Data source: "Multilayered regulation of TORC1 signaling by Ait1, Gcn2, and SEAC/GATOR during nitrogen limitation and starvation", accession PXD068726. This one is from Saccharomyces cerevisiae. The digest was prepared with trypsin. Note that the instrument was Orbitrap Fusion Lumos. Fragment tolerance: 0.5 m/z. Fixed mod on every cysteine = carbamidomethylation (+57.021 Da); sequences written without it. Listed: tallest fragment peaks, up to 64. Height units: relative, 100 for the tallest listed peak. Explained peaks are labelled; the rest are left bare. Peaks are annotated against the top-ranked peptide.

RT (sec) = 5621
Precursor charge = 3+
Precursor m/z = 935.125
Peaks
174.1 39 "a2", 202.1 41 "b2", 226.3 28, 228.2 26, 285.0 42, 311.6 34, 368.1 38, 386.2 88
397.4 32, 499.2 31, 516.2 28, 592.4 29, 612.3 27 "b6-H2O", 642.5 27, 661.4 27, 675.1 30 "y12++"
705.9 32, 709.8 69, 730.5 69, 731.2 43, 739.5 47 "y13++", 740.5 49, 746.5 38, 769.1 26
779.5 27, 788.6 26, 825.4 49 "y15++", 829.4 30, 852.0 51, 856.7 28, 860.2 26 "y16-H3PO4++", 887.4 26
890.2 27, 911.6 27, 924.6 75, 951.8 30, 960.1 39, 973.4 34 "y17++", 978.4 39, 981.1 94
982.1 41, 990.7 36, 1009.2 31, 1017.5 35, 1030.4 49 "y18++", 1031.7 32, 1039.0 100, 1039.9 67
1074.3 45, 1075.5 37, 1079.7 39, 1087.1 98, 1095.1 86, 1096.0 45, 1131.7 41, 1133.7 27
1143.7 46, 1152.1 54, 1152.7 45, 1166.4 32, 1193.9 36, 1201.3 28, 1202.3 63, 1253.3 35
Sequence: NSTTIIDLES(ph)GDEGNRNITAPPRPR
Certainty: 0.90
Could also be: NSTTIIDLESGDEGNRNIT(ph)APPRPR (0.05)
Localization is not certain.
Molecular formula: C112H188N37O45P | Bond coverage: 6 of 24 | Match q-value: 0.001 | Protein match: ATP-dependent DNA helicase RRM3 (RRM3, P38766) | Observed mass: 2802.353 Da | Order not shown by the fragments: N1-S2, T3-D7, E9-S10, G11-D12, G14-R25